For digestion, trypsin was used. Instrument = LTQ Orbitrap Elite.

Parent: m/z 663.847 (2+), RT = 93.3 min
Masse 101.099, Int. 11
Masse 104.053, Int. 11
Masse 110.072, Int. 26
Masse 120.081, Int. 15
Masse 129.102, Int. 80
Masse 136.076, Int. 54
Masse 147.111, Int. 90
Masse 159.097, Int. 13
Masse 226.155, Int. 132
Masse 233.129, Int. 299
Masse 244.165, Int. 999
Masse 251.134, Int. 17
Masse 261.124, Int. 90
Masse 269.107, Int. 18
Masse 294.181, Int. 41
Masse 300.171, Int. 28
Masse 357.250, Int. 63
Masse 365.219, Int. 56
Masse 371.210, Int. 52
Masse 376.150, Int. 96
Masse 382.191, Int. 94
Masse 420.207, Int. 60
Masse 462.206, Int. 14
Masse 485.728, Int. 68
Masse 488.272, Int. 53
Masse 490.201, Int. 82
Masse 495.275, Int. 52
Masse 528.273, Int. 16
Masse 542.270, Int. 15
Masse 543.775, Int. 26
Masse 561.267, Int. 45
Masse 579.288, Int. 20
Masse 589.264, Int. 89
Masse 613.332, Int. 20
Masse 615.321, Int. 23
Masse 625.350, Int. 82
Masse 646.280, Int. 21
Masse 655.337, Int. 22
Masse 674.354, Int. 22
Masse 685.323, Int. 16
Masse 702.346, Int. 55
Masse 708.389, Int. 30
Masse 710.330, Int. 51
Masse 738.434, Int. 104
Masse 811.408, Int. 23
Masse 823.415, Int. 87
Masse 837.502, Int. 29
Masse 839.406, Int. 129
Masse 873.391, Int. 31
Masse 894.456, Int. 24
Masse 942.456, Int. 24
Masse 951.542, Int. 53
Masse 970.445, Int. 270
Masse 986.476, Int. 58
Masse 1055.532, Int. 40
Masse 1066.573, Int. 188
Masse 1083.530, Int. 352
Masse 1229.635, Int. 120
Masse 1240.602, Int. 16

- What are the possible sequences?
  PYDNVLHMIPK
Conf.: 0.99

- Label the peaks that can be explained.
  244.17: y2, 1083.53: b9, 233.13: a2, 970.45: b8, 1066.57: y9, 226.16: y2-H2O, 839.41: b7, 1229.64: y10, 738.43: y6, 376.15: b3, 382.19: internal LHM, 147.11: y1, 261.12: b2, 589.26: b5, 625.35: y5, 129.10: y1-H2O, 485.73: b8^2, 357.25: y3, 420.21: b7^2, 702.35: b6, 136.08: imm. Y, 951.54: y8, 495.28: internal LHMI, 561.27: a5, 1055.53: a9, 837.50: y7, 110.07: imm. H, 942.46: a8, 811.41: a7, 615.32: y10^2, 655.34: precursor-NH3^2, 674.35: a6, 269.11: internal HM, 685.32: b6-NH3, 542.27: b9^2, 104.05: imm. M

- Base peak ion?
  What appears at m/z 244.165 is y2, namely the last 2 residues (PK), charge 1+.